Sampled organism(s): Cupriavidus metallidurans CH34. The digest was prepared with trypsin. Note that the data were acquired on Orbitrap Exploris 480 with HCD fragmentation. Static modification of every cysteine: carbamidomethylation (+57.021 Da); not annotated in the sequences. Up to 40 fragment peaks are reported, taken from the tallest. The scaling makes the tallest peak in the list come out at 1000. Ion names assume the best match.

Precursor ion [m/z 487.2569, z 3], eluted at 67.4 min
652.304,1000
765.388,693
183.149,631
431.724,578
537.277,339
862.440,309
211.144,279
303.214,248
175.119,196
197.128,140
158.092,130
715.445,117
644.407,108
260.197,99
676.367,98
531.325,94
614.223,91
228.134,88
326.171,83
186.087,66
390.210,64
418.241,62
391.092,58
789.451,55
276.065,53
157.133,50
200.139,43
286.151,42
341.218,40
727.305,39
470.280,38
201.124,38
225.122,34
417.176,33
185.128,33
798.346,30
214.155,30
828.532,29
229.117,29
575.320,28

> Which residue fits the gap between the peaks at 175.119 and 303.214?
Gap of 128.095 observed, consistent with residue mass 128.095 for lysine (K).

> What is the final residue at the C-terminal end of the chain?
Arginine (R).

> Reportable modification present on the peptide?
No modification to report.

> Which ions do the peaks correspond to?
y1 175.119
y2 303.214
y3 418.241
y4 531.325
y5 644.407
y6 715.445
y7 828.532
y1-NH3 158.092
b2-NH3 225.122
b5-H2O 614.223
b6-H2O 727.305
b7-H2O 798.346
a2 214.155

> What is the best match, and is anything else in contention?
QLDCDLAIIDKR
ID confidence: very strong, 99%

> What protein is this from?
Ribose-phosphate pyrophosphokinase (prs, Q1LRQ1), residues 185 to 196.

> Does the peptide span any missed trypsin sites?
Missed after K11; count 1.

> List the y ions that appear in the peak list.
y1, y2, y3, y4, y5, y6 and y7.

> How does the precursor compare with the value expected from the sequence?
By calculation the m/z is 487.2573, which means an error of -0.8 ppm.